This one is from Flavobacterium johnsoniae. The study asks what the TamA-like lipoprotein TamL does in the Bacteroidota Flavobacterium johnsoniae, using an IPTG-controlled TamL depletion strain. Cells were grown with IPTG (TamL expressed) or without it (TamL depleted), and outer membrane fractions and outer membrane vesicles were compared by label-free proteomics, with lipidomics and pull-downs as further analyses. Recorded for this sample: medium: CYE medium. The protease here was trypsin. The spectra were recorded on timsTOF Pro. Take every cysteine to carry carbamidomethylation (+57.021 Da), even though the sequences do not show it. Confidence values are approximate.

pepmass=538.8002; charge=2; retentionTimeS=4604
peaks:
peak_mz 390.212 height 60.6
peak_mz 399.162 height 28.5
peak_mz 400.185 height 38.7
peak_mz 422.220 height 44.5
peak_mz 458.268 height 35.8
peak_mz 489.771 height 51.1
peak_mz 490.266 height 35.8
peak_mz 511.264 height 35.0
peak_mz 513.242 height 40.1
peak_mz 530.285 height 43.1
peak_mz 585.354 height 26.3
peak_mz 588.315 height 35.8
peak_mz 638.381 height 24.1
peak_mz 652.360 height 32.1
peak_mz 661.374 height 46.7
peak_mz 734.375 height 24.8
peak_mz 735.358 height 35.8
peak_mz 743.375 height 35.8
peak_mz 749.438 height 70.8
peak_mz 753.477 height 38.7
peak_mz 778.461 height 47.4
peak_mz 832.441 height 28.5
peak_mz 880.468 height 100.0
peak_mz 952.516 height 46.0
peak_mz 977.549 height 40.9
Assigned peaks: 390.212 -> y3 +WGK; 749.438 -> y6 +FLV; 880.468 -> y7 +M; 588.315 -> b5; 530.285 -> precursor-17^2+
Suggested sequence: VPMFLVWGK (0.98)
Precursor error: -2.8 ppm
Protein: histidine kinase (SAMN05444388_11666, A0A1M5V9W5)
Species: Flavobacterium johnsoniae
Stretches of unproven order: V1-P2, F4-L5, W7-K9